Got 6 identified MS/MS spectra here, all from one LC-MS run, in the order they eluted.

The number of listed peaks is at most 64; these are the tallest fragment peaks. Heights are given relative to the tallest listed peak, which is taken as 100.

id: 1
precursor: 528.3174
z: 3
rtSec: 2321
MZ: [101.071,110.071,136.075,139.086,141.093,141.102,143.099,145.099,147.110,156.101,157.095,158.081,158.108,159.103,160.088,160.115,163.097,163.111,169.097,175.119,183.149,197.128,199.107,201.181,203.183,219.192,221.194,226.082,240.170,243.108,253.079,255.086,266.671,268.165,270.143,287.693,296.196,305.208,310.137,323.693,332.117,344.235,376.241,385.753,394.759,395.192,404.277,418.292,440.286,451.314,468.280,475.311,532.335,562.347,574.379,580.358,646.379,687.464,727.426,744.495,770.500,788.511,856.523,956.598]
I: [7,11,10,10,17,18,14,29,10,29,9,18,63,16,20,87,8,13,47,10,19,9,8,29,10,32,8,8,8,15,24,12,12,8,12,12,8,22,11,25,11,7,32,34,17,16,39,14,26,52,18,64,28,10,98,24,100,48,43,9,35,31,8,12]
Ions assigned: 646.379 b(3)+, 451.314 y(1)+, 727.426 y(3)+, 404.277 b(1)+, 532.335 b(2)+, 580.358 y(2)+, 305.208 cleaved tag, 562.347 y(2)-H2O+, 856.523 b(5)+, 101.071 imm(Q)
Sequence: [iTRAQ8plex]-VQNPLFEK[iTRAQ8plex] (0.99)
Molecular formula: C59[13C]14H119N17[15N]2O19
Explained intensity: 22%
Bond coverage: 6 of 7
Measured neutral mass: 1581.930 Da

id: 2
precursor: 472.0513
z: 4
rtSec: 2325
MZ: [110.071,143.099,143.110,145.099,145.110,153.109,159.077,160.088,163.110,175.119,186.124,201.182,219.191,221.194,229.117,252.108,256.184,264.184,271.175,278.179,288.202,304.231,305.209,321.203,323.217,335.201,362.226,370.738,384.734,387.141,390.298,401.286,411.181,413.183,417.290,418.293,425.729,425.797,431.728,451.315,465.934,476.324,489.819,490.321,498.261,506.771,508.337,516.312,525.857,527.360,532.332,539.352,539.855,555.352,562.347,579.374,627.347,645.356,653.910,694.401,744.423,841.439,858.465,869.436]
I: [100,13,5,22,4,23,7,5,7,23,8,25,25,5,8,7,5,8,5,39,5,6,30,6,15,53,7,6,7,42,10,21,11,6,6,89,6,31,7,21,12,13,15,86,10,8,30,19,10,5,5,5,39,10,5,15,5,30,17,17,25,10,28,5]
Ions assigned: 418.293 b(1)+, 490.321 b(3)++, 539.855 b(4)++, 425.797 b(2)++, 508.337 y(2)+, 305.209 cleaved tag, 451.315 y(1)+, 653.910 b(6)++, 694.401 y(4)+, 579.374 y(3)+, 390.298 a(1)+, 417.290 b(2)-NH3++, 562.347 y(3)-NH3+
Sequence: [iTRAQ8plex]-IK[iTRAQ8plex]EVIDAGK[iTRAQ8plex] (0.99)
Molecular formula: C64[13C]21H149N20[15N]3O23
Explained intensity: 34%
Bond coverage: 8 of 8
Measured neutral mass: 1884.176 Da
Looks chimeric with: [iTRAQ8plex]-LHNVEDIIR, 3+, precursor 471.61. Ions: 175.119 y(1)+, 288.202 y(2)+, 401.286 y(3)+, 516.312 y(4)+, 555.352 b(2)+, 645.356 y(5)+, 744.423 y(6)+, 858.465 y(7)+

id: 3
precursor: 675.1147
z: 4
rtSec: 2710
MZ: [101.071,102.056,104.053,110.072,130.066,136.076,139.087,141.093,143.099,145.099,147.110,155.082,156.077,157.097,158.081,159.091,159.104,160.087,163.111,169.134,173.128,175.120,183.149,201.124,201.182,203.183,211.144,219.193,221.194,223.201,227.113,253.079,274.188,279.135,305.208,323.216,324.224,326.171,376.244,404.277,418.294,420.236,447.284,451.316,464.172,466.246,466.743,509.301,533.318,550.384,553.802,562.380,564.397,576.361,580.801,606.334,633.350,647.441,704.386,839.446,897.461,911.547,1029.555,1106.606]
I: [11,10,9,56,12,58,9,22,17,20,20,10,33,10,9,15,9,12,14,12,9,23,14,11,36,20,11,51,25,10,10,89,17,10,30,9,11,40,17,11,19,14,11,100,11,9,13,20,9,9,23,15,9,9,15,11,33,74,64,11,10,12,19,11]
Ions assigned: 451.316 y(1)+, 647.441 y(3)+, 704.386 b(5)+, 136.076 imm(Y), 326.171 int PLD, 633.350 b(4)+, 553.802 y(7)-NH3++, 1029.555 b(8)+, 376.244 b(1)+, 447.284 b(2)+, 1106.606 y(7)-NH3+, 324.224 y(3)++, 101.071 imm(Q), 102.056 imm(E), 550.384 y(2)+, 104.053 imm(M)
Sequence: [iTRAQ8plex]-AAGEAPLDVTVMDANYQPVK[iTRAQ8plex] (0.90)
Molecular formula: C105[13C]14H193N29[15N]2O37S
Explained intensity: 37%
Bond coverage: 8 of 19
Measured neutral mass: 2696.430 Da

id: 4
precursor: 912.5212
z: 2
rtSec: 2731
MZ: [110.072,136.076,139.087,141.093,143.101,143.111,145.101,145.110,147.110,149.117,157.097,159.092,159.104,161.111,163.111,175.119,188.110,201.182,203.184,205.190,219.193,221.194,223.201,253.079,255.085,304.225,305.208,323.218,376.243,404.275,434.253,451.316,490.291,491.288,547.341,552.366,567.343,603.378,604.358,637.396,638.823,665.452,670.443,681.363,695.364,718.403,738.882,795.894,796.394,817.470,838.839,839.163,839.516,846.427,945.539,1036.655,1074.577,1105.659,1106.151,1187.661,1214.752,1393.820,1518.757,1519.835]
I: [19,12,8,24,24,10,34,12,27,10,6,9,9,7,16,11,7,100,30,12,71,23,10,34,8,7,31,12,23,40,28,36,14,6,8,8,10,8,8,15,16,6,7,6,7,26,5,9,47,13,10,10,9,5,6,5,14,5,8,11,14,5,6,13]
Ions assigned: 451.316 y(1)+, 718.403 b(4)+, 376.243 b(1)+, 637.396 y(2)+, 1074.577 b(7)+, 490.291 b(2)+, 817.470 b(5)+, 1187.661 b(8)+, 159.092 imm(W), 603.378 b(3)+, 945.539 b(6)+
Sequence: [iTRAQ8plex]-ANLDVQEIWK[iTRAQ8plex] (0.99)
Molecular formula: C69[13C]14H134N20[15N]2O23
Explained intensity: 17%
Bond coverage: 9 of 9
Measured neutral mass: 1823.028 Da

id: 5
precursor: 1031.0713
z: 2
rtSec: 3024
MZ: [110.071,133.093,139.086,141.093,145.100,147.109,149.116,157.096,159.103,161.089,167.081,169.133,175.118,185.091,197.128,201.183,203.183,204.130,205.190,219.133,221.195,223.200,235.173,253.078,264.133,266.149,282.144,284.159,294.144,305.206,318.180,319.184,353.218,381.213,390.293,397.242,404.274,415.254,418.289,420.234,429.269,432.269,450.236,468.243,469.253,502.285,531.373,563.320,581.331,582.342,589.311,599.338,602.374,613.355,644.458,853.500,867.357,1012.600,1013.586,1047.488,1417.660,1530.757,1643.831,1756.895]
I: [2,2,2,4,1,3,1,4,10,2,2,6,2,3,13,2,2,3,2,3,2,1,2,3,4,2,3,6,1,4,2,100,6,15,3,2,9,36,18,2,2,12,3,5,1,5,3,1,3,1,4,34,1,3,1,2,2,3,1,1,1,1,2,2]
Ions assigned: 418.289 b(1)+, 589.311 y(5)+, 531.373 b(2)+, 390.293 a(1)+, 175.118 y(1)+, 1643.831 y(15)+, 644.458 b(3)+, 1530.757 y(14)+, 1047.488 y(10)+, 1417.660 y(13)+
Sequence: [iTRAQ8plex]-ILLEQIQGGTDMSPVR (0.90)
Molecular formula: C82[13C]7H153N24[15N]O28S
Explained intensity: 10%
Bond coverage: 6 of 15
Measured neutral mass: 2060.128 Da

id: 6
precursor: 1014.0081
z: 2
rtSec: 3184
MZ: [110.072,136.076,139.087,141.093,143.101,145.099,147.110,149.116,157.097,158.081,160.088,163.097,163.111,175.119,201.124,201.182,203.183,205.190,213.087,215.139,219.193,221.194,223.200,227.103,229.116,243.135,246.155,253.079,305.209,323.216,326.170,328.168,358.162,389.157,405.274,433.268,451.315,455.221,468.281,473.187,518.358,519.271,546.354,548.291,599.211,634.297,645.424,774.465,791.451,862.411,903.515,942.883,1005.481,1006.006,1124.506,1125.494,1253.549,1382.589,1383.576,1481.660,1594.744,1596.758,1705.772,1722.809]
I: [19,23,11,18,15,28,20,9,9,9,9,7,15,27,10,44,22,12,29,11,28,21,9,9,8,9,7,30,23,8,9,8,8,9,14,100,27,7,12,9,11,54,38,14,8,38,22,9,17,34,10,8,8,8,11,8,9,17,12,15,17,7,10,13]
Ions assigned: 433.268 b(1)+, 519.271 y(4)+, 634.297 y(5)+, 546.354 b(2)+, 862.411 y(7)+, 175.119 y(1)+, 645.424 b(3)+, 1382.589 y(11)+, 1594.744 y(13)+, 1481.660 y(12)+, 405.274 a(1)+, 518.358 a(2)+, 1124.506 y(9)+, 903.515 b(5)+, 1253.549 y(10)+, 774.465 b(4)+, 389.157 y(3)-NH3+, 358.162 int VEE, 246.155 y(2)+
Sequence: [iTRAQ8plex]-QLVEEFDLDDLC[Carbamidomethyl]AR (0.99)
Molecular formula: C80[13C]7H139N22[15N]O30S
Explained intensity: 41%
Bond coverage: 10 of 13
Measured neutral mass: 2026.002 Da

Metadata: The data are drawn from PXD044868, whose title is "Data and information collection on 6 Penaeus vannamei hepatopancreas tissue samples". The sample material stems from Penaeus vannamei. The sample: material: hepatopancreas; treatment: white spot syndrome virus infection; time: 12 h post infection. Proteolytic enzyme: trypsin. Instrument used: Q Exactive HF.